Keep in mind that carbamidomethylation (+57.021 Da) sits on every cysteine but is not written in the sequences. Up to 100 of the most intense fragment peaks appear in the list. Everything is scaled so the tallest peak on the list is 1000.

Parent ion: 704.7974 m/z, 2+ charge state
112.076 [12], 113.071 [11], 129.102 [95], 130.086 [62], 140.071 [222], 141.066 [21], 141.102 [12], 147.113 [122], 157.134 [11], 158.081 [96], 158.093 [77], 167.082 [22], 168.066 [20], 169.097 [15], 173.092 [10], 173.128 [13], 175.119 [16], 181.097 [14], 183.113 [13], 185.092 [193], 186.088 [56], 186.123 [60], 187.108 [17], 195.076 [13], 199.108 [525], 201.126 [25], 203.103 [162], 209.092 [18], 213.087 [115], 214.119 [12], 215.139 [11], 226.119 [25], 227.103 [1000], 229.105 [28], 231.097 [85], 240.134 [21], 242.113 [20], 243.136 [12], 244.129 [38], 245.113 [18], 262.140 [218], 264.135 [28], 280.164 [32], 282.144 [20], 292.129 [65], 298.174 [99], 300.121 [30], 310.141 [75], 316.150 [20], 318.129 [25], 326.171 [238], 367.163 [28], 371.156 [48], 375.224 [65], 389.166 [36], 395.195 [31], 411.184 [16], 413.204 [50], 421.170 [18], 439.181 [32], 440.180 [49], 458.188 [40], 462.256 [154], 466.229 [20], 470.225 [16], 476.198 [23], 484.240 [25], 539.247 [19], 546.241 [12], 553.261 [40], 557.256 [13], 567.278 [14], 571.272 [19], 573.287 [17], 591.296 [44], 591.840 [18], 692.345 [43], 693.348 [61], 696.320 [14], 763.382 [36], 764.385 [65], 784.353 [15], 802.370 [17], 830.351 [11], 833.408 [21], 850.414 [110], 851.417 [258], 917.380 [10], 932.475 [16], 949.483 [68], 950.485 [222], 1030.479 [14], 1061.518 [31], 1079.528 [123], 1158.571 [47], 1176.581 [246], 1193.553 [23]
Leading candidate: no confident match
Observed mass: 1407.580 Da

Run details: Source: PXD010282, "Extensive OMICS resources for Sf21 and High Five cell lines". The study covers Spodoptera frugiperda and Trichoplusia ni. Experimental condition: strain: Sf21; material: cells; extract: tryptic peptides, high pH reversed-phase prefractionated; method: MaxQuant Andromeda peak list, HCD FTMS. The enzyme used for digestion was trypsin. Fragment peaks have been charge-reduced to 1+ wherever their charge could be determined.